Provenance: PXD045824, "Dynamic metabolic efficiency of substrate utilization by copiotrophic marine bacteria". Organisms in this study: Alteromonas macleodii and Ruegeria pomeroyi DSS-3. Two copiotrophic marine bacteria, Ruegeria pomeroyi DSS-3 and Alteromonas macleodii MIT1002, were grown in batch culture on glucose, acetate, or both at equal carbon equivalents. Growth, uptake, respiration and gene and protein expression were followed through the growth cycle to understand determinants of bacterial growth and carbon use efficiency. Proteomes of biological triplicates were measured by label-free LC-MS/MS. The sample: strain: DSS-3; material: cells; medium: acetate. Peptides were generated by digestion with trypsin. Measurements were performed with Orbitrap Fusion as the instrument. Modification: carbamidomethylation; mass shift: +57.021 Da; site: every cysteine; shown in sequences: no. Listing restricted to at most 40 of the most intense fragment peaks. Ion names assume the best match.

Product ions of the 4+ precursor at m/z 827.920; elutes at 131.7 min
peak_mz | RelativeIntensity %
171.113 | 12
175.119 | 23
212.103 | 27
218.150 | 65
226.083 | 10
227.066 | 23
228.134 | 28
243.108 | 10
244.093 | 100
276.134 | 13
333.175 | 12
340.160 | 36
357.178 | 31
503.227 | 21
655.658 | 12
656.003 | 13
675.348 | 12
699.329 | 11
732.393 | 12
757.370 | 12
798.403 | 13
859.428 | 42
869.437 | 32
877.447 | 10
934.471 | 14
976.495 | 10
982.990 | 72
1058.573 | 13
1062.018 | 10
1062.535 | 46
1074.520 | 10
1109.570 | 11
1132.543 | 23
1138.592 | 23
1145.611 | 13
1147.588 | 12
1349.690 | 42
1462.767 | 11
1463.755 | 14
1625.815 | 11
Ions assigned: internal VA at 171.113, internal PN at 212.103, y2 at 218.150, b2-H2O at 226.083, b2-NH3 at 227.066, internal LN at 228.134, internal NQ at 243.108, b2 at 244.093, internal AFG at 276.134, y3 at 333.175, internal PNQ at 340.160, b3 at 357.178, internal PNQY at 503.227, y17³⁺ at 655.658, y12²⁺ at 675.348, b6 at 699.329, b7 at 798.403, b8 at 869.437, y15²⁺ at 877.447, y16²⁺ at 934.471, y17²⁺ at 982.990, y9 at 1058.573, y19²⁺ at 1062.018, y20-H2O²⁺ at 1109.570, y21-NH3²⁺ at 1138.592, y10 at 1145.611, y12 at 1349.690, y13 at 1462.767, y14 at 1625.815
Peptide call: DQLNEVVAFGLGTPNQYIGFSPRPDFIDAK
P(correct): 99%
Molecular formula: C151H226N38O46
Calculated mass: 3307.6513 Da
Share of listed intensity explained: 76%
Bonds covered: 16 of 29
Species: Ruegeria pomeroyi
Observed mass: 3307.651 Da